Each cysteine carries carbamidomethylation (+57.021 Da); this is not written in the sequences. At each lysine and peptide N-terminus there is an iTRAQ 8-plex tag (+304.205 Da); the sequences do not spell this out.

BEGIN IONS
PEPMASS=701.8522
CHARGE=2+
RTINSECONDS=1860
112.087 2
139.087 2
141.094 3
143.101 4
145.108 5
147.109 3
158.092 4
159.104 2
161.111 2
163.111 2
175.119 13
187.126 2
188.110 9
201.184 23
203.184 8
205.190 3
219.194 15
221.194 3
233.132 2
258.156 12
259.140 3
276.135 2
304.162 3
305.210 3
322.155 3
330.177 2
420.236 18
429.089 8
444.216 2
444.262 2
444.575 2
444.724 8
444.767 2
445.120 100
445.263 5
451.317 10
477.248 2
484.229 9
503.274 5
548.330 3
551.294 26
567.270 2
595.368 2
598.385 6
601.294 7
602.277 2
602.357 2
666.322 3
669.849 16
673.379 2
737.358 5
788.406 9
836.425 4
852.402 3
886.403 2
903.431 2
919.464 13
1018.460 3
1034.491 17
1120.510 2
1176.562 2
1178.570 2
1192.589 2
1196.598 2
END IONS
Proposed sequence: DM[Oxidation]VADFQTR (confidence 99%)
Theoretical neutral mass: 1401.6865 Da
Matched intensity: 32%
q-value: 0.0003
Protein match: Chromatin-remodeling ATPase INO80 (Ino80, D4A6Q6)
Position in protein: 1161-1169
Neutral mass: 1401.690 Da
Assignments: y1+ at 175.119, y4+ at 551.294, y7+ at 836.425, b1+ at 420.236, b2+ at 567.270, b3+ at 666.322, b4+ at 737.358, b5+ at 852.402, y1-NH3+ at 158.092, y2-H2O+ at 258.156, y2-NH3+ at 259.140, y8-CH4SO+ at 919.464, b2-CH4SO+ at 503.274, b4-CH4SO+ at 673.379, b5-CH4SO+ at 788.406, prec-CH4SO++ at 669.849, immonium R-NH3 at 112.087, intact tag at 305.210

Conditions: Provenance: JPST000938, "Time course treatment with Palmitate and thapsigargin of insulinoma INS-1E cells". Material from Rattus rattus was analysed. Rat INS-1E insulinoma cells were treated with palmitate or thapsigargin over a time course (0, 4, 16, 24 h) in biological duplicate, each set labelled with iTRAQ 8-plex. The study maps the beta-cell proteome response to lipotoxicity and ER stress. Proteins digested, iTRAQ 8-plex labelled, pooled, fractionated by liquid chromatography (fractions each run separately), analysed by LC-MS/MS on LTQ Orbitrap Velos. The peptides come from proteins digested with trypsin. Instrument: LTQ Orbitrap Velos, HCD.